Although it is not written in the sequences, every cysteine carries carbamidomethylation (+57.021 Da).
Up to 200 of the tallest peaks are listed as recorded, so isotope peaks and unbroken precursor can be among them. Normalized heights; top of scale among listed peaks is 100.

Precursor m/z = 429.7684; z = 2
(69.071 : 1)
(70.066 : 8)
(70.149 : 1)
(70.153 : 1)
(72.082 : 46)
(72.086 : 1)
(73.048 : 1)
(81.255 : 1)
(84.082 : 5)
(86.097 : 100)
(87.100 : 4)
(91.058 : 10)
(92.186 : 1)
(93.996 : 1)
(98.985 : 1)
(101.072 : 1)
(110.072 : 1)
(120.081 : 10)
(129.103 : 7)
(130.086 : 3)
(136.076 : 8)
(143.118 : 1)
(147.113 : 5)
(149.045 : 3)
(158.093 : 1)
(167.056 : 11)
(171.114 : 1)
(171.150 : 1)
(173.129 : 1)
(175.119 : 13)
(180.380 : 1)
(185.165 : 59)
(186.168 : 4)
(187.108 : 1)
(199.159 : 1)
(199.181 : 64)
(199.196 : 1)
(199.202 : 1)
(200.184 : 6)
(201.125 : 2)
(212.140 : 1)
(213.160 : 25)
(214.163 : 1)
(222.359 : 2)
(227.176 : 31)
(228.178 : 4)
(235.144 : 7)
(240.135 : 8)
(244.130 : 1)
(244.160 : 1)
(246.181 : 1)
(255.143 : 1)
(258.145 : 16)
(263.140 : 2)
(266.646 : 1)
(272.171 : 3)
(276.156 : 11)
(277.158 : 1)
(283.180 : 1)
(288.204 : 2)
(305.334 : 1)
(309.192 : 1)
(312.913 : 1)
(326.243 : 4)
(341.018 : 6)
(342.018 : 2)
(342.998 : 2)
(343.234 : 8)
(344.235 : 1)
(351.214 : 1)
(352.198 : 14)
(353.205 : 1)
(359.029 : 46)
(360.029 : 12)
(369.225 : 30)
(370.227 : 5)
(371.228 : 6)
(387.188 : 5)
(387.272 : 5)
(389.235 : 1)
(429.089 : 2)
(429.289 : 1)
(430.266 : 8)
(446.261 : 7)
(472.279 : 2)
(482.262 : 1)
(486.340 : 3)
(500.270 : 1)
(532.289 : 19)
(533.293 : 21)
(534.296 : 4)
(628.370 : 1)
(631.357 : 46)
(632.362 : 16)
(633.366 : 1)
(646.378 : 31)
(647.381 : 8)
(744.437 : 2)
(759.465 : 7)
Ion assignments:
- imm. L/I, 86.097
- internal-LL-CO, 199.181
- a2, 185.165
- imm. V, 72.082
- y6, 646.378
- internal-LL, 227.176
- b2, 213.160
- y5, 533.293
- y2-H2O, 258.145
- y2, 276.156
- y6+i, 647.381
- y7, 759.465
- y4, 446.261
- y1-H2O, 129.103
- internal-LL-CO+i, 200.184
- y3-H2O, 371.228
- imm. K-NH3, 84.082
- y1, 147.113
- internal-SGIE, 387.188
- imm. L/I+i, 87.100
- b3, 326.243
- internal-LL+i, 228.178
- a2+i, 186.168
- y5+i, 534.296
- y1-NH3, 130.086
- internal-LS, 201.125
- b2+i, 214.163
- y6-H2O, 628.370
- internal-GI-CO, 143.118
- internal-LS-CO, 173.129
- internal-GI, 171.114
- y2+i, 277.158
Putative peptide: VLLSGIEK (99%)
Modifications: none; Mass error: +0.0 ppm; Explained intensity: 58%; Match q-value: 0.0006; Neutral mass: 857.522 Da

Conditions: The material is from Verticillium dahliae JR2. Recorded for this sample: strain: JR2; material: vegetative mycelium; medium: potato dextrose medium; time: 72 h growth; extract: GFP-Trap affinity pull-down eluate. The digesting enzyme was trypsin. Instrument and fragmentation method: Q Exactive HF, HCD.